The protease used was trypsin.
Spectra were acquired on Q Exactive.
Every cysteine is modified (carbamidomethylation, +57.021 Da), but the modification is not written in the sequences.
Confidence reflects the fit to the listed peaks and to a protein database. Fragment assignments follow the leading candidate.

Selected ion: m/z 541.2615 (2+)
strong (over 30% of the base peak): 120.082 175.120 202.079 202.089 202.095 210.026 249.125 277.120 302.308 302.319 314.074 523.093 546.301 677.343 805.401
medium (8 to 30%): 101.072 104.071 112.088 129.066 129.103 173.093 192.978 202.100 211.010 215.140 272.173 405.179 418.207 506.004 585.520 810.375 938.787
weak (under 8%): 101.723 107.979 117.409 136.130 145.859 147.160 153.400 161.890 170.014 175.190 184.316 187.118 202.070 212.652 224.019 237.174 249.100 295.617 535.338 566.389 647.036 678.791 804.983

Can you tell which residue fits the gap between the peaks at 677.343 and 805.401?
The gap equals 128.058 and corresponds to glutamine (Q), which has a residue mass of 128.059.

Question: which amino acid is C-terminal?
Arginine [R].

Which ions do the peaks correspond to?
175.120 [y1+ +R], 418.207 [y3+ +QD], 546.301 [y4+ +K], 677.343 [y5+ +M], 805.401 [y6+ +Q], 277.120 [b2+ +FE], 405.179 [b3+ +Q], 249.125 [a2+], 101.072 [immonium Q], 112.088 [immonium R-NH3], 120.082 [immonium F]

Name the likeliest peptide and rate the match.
FEQMKQDR, 0.99

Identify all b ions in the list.
b2 and b3.

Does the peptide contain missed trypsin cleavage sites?
1: after K5.